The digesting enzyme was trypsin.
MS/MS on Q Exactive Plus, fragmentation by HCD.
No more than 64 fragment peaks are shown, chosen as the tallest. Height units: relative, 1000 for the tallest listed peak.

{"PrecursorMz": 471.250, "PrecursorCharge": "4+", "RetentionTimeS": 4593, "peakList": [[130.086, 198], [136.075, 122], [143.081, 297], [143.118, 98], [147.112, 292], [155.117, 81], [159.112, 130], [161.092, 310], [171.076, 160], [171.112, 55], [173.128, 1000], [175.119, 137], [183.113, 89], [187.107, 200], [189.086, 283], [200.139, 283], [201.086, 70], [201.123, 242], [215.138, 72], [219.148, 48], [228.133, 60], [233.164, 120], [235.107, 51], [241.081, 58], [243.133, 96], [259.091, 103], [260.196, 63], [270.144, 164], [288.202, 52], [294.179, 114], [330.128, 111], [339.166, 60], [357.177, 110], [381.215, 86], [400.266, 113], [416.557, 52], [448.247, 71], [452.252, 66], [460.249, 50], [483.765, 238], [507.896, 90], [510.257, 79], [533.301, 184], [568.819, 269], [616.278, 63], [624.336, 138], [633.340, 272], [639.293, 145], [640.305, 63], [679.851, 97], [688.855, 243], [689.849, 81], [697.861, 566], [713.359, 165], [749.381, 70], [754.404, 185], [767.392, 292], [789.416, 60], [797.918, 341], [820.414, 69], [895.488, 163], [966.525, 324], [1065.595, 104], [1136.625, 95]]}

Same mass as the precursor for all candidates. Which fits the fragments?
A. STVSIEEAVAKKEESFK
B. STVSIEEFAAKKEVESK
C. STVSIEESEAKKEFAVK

Select A (STVSIEEAVAKKEESFK).

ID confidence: very strong, 99%
Explained peaks: y1-17 (130.086), int. AV-28 (143.118), y1 (147.112), int. VS-28 (159.112), a2 (161.092), b2-18 (171.076), int. AV (171.112), int. TV-28 (173.128), int. TV-18 (183.113), int. VS (187.107), b2 (189.086), int. AK (200.139), int. EA (201.086), int. TV (201.123), int. IE-28 (215.138), int. SF (235.107), int. EE-18 (241.081), int. IE (243.133), int. EE (259.091), b3-18 (270.144), y2 (294.179), int. EEA (330.128), b4-18 (357.177), y3 (381.215), y7^2 (448.247), y8^2 (483.765), y4 (510.257), y9^2 (533.301), y10^2 (568.819), y11-18^2 (624.336), y11^2 (633.340), y5 (639.293), y12-18^2 (688.855), y12^2 (697.861), y6-18 (749.381), y13^2 (754.404), y6 (767.392), y14^2 (797.918), y7 (895.488), y8 (966.525), y9 (1065.595), y10 (1136.625)